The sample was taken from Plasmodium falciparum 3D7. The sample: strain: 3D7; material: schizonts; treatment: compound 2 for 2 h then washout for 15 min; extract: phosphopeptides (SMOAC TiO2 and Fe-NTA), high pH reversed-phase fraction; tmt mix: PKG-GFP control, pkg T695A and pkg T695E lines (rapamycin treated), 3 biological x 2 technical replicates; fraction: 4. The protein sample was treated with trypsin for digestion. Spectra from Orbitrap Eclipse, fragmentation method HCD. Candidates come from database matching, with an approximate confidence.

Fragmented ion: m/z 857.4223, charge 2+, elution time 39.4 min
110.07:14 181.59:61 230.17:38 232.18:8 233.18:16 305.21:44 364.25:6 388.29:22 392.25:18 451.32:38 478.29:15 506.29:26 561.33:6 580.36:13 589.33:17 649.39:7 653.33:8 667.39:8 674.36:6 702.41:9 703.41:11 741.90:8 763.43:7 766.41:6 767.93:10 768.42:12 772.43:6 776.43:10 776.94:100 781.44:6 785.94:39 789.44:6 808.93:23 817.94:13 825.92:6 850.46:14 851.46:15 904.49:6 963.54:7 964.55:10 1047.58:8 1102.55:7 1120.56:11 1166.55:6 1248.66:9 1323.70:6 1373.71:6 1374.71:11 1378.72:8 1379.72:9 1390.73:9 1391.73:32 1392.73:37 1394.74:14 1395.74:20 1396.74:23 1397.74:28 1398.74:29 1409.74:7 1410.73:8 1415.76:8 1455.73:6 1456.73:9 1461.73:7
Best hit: [+304.2071]-SNM[+15.9949]LS[+79.9663]NSEK[+304.2071]
Confidence in the match: 0.98
Competing matches: none in contention
Mods: a TMTpro tag on the N-terminus, oxidation on M3, phosphorylation on S5 and a TMTpro tag on K9
Backbone bonds with an ion: 8 of 8
Taxon: Plasmodium falciparum
Observed mass: 1712.830 Da
Stretches of unproven order: none
Fragment assignments:
305.21 → tag ion
451.32 → y(1)
506.29 → b(2)
392.25 → b(1)
589.33 → b(3)-CH4SO
478.29 → a(2)
850.46 → y(5)-H3PO4
580.36 → y(2)
702.41 → b(4)-CH4SO
667.39 → y(3)
653.33 → b(3)
763.43 → y(4)-H2O
963.54 → y(6)-H3PO4
649.39 → y(3)-H2O
781.44 → y(4)
364.25 → a(1)
766.41 → b(4)